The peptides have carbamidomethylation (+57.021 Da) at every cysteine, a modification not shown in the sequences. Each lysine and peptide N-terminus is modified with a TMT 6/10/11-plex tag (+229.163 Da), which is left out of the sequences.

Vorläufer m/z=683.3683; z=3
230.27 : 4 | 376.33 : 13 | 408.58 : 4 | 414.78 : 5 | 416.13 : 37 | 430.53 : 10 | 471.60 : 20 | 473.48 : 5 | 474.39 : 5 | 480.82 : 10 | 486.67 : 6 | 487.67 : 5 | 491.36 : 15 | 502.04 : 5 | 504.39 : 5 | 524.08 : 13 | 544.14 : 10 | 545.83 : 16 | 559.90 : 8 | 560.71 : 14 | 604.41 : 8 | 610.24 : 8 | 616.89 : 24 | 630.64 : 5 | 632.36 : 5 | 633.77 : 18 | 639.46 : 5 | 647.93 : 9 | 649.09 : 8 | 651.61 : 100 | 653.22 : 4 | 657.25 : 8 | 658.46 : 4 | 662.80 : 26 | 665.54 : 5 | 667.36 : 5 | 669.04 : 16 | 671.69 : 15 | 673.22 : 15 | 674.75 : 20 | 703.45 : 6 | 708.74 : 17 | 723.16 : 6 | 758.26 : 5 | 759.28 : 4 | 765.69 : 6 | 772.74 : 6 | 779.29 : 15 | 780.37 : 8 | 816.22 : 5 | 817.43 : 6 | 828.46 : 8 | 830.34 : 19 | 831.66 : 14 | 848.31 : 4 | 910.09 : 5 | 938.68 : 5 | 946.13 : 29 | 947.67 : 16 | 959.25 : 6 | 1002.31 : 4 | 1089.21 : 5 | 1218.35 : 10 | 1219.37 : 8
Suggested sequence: NTVSQSISGDPEIDK (almost certain)
Modifications: only the fixed ones
Molecular formula: C81[13C]8H148N20[15N]2O32
Monoisotopic mass: 2047.0839 Da
Explained intensity: 21%
Protein match: Eukaryotic translation initiation factor 2A (EIF2A, Q9BY44)
Protein positions: 521-535
Taxon: Homo sapiens
Measured neutral mass: 2047.083 Da
Identified fragments: y1 at 376.33; y2 at 491.36; y3 at 604.41; y5 at 830.34; y5^2+ at 416.13; y7 at 1002.31; b3 at 544.14; b7 at 959.25; b8^2+ at 524.08; b10 at 1218.35; b13^2+ at 779.29; b10 iso1 at 1219.37

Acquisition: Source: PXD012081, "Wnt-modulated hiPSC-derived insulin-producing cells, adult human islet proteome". organism=Homo sapiens. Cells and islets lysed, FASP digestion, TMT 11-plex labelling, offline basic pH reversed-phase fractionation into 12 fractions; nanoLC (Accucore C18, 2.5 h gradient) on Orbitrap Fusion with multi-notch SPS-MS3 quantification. Sample conditions: run type: fraction series; material: hiPSC-derived pancreatic endocrine cells and adult pancreatic islets (mixed in TMT pool); extract: basic pH reversed-phase peptide fraction. Digestion was done with trypsin. Instrument: Orbitrap Fusion (fragmentation by CID). The fragment scans are low resolution (about ±0.5 m/z).